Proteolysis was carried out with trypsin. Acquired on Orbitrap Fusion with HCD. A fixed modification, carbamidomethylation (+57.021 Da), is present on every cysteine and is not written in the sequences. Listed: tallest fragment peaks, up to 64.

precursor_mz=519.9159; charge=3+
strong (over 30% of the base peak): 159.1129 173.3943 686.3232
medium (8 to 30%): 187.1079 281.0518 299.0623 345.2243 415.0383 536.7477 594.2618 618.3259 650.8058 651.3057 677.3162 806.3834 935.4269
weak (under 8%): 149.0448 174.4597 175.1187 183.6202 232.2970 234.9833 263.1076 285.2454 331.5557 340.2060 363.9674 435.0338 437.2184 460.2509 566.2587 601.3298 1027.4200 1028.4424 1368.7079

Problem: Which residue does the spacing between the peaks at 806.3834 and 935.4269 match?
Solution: The two peaks differ by 129.0435; this matches glutamate (E), residue mass 129.0426.

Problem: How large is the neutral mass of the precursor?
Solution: It is 1556.726 Da, since (m/z − 1.00728) × 3 gives that value.

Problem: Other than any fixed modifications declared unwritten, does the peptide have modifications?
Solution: None.

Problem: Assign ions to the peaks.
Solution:
686.3232	y13++
159.1129	a2+
806.3834	y8+
187.1079	b2+
594.2618	y11++
935.4269	y9+
651.3057	y12++ isotope
536.7477	y10++
650.8058	y12++
345.2243	y3+
677.3162	y13-H2O++
618.3259	y6+
460.2509	y4+
437.2184	internal AIDH
175.1187	y1+

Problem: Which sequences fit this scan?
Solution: SVAIDHEGMSADGLR
Posterior probability: 99%